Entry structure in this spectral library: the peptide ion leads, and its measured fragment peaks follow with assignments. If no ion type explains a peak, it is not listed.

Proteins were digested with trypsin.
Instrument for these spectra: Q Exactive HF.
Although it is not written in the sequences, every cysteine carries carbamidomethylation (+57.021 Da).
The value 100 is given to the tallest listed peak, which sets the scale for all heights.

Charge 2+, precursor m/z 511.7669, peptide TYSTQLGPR
158.092 1 y1-NH3
175.119 6 y1
230.115 1 int(TQ)
237.123 100 a2
255.146 6 y2-NH3
265.118 9 b2
272.172 2 y2
299.135 1 int(STQ-H2O)
312.165 8 y3-NH3
317.146 1 int(STQ)
329.192 11 y3
334.143 2 b3-H2O
425.254 2 y4-NH3
442.278 11 y4
553.311 2 y5-NH3
570.338 7 y5
671.379 15 y6
740.410 2 y7-H2O
741.402 2 y7-NH3
758.414 85 y7
921.482 5 y8
ID confidence: high, 99%

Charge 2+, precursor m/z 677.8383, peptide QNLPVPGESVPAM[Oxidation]
166.053 37 y1
169.097 8 int(PA)
237.089 28 y2
243.108 9 b2
270.143 9 y3-CH4SO
284.124 9 int(PGE)
334.141 100 y3
356.189 14 b3
371.153 8 int(PGES)
470.226 8 int(PGESV)
552.311 7 b5
ID confidence: high, 99%

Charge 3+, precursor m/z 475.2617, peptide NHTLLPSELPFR
175.118 77 y1
183.148 100 int(LP-CO)
211.142 14 int(LP)
215.137 15 int(TL)
217.132 89 int(PF-CO)
235.081 31 b2-NH3
243.132 14 int(EL)
245.127 61 int(PF)
252.108 91 b2
305.160 22 y2-NH3
322.185 18 y2
335.145 61 b3-H2O
336.134 15 b3-NH3
353.156 59 b3
402.213 17 y3-NH3
419.240 95 y3
466.240 58 b4
494.264 18 b9-H2O^2
532.323 25 y4
579.320 53 b5
748.392 62 y6
ID confidence: high, 99%